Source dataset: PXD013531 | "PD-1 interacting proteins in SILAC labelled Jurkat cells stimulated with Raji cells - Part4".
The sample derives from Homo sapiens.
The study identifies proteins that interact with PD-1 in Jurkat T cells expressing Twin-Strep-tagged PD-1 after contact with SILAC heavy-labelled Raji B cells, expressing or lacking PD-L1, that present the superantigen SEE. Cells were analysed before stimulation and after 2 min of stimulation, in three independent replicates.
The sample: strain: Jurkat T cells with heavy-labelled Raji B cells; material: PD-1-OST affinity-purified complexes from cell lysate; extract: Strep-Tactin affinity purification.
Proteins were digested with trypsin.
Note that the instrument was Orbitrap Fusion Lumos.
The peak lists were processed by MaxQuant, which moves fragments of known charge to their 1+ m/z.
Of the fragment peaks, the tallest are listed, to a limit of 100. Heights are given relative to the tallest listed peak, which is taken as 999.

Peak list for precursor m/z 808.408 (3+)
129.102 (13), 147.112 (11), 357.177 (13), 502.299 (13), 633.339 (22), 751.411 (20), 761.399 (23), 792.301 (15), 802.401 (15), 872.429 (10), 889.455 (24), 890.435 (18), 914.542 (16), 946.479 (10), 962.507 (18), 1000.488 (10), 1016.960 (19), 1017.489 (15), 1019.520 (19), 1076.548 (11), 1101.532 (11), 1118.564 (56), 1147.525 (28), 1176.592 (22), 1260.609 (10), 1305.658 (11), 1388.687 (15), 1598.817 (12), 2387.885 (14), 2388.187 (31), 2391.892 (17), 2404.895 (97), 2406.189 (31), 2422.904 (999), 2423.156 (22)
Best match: [+57.0215]-GPVKPTGGPGGGGTQTQQQMNQLK
ID confidence: less likely, 35%
Peak assignments:
y1	147.11
y4	502.30
y5	633.34
y6	761.40
y7	889.46
y9	1118.56
b8	751.41
b11	962.51
b12	1019.52
b13	1076.55
b15	1305.66
y1-H2O	129.10
y7-NH3	872.43
y8-NH3	1000.49
y9-NH3	1101.53
b16-H2O	1388.69
prec-H2O 3+	802.40